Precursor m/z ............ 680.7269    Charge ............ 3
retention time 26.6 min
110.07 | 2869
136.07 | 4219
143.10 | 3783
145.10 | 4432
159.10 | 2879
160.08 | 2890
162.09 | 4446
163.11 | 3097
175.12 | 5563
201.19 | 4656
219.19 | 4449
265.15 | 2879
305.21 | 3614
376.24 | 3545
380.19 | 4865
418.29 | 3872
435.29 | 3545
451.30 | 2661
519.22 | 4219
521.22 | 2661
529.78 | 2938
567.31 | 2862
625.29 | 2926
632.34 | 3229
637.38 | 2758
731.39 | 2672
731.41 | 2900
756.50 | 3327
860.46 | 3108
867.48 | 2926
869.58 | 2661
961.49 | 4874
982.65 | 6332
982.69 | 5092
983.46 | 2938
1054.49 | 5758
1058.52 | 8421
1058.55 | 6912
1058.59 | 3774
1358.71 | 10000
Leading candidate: [+304.2054]-RPVVLLPTEVELQSR
ID confidence: confident
Molecular formula: C84[13C]7H158N25[15N]O26
Theoretical neutral mass: 2039.2046 Da
Precursor error: -22.4 ppm
Matched intensity: 23%
Bond coverage: 7 of 14
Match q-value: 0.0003
Observed mass: 2039.159 Da
Residues the ladder does not order: R1-V4, E11-R15
Marked peaks: {"y(9)+": 1058.55, "y(8)+": 961.49, "intact tag": 305.21, "b(5)++": 435.29, "b(4)+": 756.50, "y(5)+": 632.34, "y(7)+": 860.46, "y(9)++": 529.78, "y(6)+": 731.41, "b(5)+": 869.58}

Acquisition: The sample material stems from Arachis hypogaea. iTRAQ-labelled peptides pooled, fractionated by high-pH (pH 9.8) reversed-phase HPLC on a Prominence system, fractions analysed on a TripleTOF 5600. Conditions of this sample: run type: fraction series; material: shell; extract: high-pH reversed-phase peptide fraction; itraq channels: mixed treatment conditions. The digesting enzyme was trypsin. The data come from TripleTOF 5600.